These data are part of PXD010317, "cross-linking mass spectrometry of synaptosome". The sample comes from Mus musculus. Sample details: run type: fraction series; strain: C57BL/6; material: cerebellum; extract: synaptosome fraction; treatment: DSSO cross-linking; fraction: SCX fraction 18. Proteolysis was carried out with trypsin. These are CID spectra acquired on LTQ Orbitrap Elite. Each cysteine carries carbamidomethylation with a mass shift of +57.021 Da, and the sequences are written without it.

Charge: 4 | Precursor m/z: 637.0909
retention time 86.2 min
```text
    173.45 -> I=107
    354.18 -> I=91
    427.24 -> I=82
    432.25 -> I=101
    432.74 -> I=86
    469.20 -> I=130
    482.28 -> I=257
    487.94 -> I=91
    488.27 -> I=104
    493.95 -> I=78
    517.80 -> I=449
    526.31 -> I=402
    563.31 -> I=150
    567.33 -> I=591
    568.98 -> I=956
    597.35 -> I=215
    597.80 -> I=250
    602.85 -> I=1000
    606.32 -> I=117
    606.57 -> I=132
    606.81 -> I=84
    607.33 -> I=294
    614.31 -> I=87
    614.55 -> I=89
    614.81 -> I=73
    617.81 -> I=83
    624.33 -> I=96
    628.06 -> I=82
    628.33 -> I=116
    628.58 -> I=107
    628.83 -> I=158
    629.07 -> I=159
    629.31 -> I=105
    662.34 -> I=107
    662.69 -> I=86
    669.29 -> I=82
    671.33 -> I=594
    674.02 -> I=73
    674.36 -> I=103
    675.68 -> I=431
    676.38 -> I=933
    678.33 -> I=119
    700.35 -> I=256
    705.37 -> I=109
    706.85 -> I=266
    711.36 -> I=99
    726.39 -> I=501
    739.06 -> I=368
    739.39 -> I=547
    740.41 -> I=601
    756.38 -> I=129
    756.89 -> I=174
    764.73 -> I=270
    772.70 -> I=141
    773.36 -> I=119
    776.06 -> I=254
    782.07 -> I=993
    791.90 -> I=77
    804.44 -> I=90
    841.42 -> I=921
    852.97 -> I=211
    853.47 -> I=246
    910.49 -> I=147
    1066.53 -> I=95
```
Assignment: (+43.01)-QRVVAEDPQQFAVAVPHTTRPR, moderate, 65%
Assignments: [(354.18, "int PQQ"), (427.24, "b3"), (432.74, "y7(2+)"), (469.20, "int DPQQ"), (482.28, "y8(2+)"), (493.95, "y13(3+)"), (517.80, "y9(2+)"), (526.31, "b4"), (567.33, "y10(2+)"), (568.98, "y15(3+)"), (597.35, "b5"), (597.80, "b10(2+)"), (602.85, "y11(2+)"), (607.33, "y16(3+)"), (671.33, "b11(2+)"), (674.02, "y18(3+)"), (674.36, "y18(3+) 13C"), (676.38, "y12(2+)"), (706.85, "b12(2+)"), (726.39, "b6"), (740.41, "y13(2+)"), (756.38, "b13(2+)"), (756.89, "b13(2+) 13C"), (791.90, "b14(2+)"), (804.44, "y14(2+)"), (841.42, "b7"), (852.97, "y15(2+)"), (853.47, "y15(2+) 13C"), (910.49, "y16(2+)"), (1066.53, "b9")]